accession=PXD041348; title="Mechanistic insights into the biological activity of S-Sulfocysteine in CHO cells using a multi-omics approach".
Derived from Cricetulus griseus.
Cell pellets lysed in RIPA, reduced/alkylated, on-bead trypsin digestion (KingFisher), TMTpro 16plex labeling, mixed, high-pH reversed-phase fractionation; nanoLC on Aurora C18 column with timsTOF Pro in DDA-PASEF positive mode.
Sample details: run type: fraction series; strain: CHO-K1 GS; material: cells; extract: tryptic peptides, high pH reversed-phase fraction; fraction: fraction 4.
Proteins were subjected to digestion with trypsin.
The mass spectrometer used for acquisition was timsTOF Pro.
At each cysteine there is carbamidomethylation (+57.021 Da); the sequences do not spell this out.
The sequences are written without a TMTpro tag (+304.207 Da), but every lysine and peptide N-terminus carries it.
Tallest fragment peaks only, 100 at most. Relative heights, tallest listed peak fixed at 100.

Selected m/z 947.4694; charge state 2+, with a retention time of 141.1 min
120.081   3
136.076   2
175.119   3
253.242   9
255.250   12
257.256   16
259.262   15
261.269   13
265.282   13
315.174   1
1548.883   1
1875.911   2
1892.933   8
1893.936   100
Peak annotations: 175.119: y1; 1893.936: parent; 120.081: F immonium
Rank 1: LMFNDFLSSSSDAR
Certainty: 0.60
Precursor neutral mass: 1892.924 Da